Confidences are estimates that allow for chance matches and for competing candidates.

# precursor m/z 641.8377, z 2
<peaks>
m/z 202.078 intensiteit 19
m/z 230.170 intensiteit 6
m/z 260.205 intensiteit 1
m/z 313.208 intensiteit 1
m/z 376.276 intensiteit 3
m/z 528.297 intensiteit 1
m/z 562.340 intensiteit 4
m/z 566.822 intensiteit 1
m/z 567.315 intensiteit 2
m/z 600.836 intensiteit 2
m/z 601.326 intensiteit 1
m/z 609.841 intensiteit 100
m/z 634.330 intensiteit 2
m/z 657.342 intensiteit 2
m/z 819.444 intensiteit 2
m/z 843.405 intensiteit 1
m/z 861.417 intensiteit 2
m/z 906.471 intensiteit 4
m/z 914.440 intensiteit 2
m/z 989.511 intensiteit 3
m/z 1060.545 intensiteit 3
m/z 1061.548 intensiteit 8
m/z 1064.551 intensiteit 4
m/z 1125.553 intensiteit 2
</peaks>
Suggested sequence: (+229.16)-M(+15.99)SQEGEK(+229.16) - 90%
PTMs: a TMT 6/10/11-plex tag on the N-terminus, oxidation on M1 and a TMT 6/10/11-plex tag on K7
Elemental formula: C47[13C]8H93N11[15N]2O19S
Calculated monoisotopic mass: 1281.6640 Da
Precursor error: -2.5 ppm
Intensity explained: 69%
Bond coverage: 4 of 6
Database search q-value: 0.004
Order taken from the database: Q3-E4, G5-E6
Peak annotations:
<peaks>
m/z 202.078 intensiteit 19 [n/a]
m/z 230.170 intensiteit 6 [cleaved tag]
m/z 260.205 intensiteit 1 [n/a]
m/z 313.208 intensiteit 1 [n/a]
m/z 376.276 intensiteit 3 [y1]
m/z 528.297 intensiteit 1 [b3-CH4SO]
m/z 562.340 intensiteit 4 [y3]
m/z 566.822 intensiteit 1 [n/a]
m/z 567.315 intensiteit 2 [n/a]
m/z 600.836 intensiteit 2 [n/a]
m/z 601.326 intensiteit 1 [n/a]
m/z 609.841 intensiteit 100 [precursor-CH4SO^2]
m/z 634.330 intensiteit 2 [n/a]
m/z 657.342 intensiteit 2 [b4-CH4SO]
m/z 819.444 intensiteit 2 [y5]
m/z 843.405 intensiteit 1 [b6-CH4SO]
m/z 861.417 intensiteit 2 [n/a]
m/z 906.471 intensiteit 4 [y6]
m/z 914.440 intensiteit 2 [n/a]
m/z 989.511 intensiteit 3 [n/a]
m/z 1060.545 intensiteit 3 [n/a]
m/z 1061.548 intensiteit 8 [n/a]
m/z 1064.551 intensiteit 4 [n/a]
m/z 1125.553 intensiteit 2 [n/a]
</peaks>

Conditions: Material from Chryseobacterium sp. P567 was analysed. The sample: strain: WX1; material: cells; time: 24 h; medium: doxycycline degradation medium. For digestion, trypsin was used. The peptide ions were fragmented by HCD; the mass spectrometer was Orbitrap Exploris 480.